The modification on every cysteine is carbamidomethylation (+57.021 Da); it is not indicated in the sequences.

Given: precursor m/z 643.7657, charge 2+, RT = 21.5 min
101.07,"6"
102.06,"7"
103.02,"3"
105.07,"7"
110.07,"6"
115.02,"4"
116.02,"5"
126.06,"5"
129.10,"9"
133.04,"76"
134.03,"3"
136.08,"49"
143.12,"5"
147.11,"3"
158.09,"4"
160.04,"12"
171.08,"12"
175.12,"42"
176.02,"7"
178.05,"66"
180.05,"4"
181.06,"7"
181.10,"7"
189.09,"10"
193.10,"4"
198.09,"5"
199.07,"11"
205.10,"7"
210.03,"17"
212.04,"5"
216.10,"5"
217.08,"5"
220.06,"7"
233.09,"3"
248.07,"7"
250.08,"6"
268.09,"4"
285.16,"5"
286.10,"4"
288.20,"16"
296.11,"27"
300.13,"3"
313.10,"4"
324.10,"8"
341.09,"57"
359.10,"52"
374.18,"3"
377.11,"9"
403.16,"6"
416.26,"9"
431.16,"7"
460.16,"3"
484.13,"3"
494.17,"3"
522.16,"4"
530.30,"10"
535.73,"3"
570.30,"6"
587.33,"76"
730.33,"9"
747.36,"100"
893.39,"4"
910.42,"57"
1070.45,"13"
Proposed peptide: ESCYCGNQIR
Probability correct: 99%
Formula: C50H79N17O19S2
Precursor error: -0.9 ppm
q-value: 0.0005
Protein: WSC domain-containing protein (BOX15_Mlig001771g1, A0A267GHV5)
Residues: 74-83
Order not fixed by the main ion series: E1-S2
Assignments:
mz,ion
101.07,immonium Q
102.06,a1
133.04,immonium C(cam)
136.08,immonium Y
158.09,y1-NH3
175.12,y1
189.09,a2
199.07,b2-H2O
217.08,b2
248.07,internal SC
288.20,y2
296.11,internal CY-CO
300.13,internal GNQ
324.10,internal CY
359.10,b3-H2O
374.18,y6^2
377.11,b3
416.26,y3
460.16,internal CGNQ
484.13,internal CYC
522.16,b4-H2O
530.30,y4
535.73,y8^2
570.30,y5-NH3
587.33,y5
730.33,y6-NH3
747.36,y6
893.39,y7-NH3
910.42,y7
1070.45,y8

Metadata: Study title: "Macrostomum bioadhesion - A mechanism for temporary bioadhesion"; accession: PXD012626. Derived from Macrostomum lignano. Footprint, tail tissue or PNA pull-down proteins reduced (DTT), alkylated (iodoacetamide), digested with trypsin, chymotrypsin, V8, LysC or LysN, ZipTip C18 cleanup; nano-HPLC C18 column coupled to Q Exactive. The peptides come from proteins digested with trypsin. Instrument used: Q Exactive. Fragmentation used: HCD.